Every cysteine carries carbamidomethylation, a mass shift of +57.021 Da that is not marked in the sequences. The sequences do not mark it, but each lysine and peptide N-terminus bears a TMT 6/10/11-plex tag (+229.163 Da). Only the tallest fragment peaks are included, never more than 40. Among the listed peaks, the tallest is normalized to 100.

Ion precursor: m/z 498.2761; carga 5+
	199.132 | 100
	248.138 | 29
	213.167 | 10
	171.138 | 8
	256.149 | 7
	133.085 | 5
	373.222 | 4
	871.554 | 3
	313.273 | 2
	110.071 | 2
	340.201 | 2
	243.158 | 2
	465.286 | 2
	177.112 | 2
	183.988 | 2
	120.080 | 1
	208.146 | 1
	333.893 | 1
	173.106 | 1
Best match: FKHLEEAFTSEHWLVR (low)
Observed mass: 2486.344 Da
Peak assignments:
	199.132 | 100 none
	248.138 | 29 none
	213.167 | 10 none
	171.138 | 8 none
	256.149 | 7 none
	133.085 | 5 none
	373.222 | 4 none
	871.554 | 3 b3
	313.273 | 2 none
	110.071 | 2 imm(H)
	340.201 | 2 none
	243.158 | 2 none
	465.286 | 2 none
	177.112 | 2 none
	183.988 | 2 none
	120.080 | 1 imm(F)
	208.146 | 1 none
	333.893 | 1 none
	173.106 | 1 none

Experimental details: Species sampled: Homo sapiens. Sample details: material: esophageal biopsy; multiplexed: Barrett's esophagus, paired adjacent normal and non-Barrett's control biopsies. Digestion protease: trypsin. Spectrometer: Q Exactive HF-X. Where isotope peaks gave a fragment's charge, it was converted to its singly charged m/z.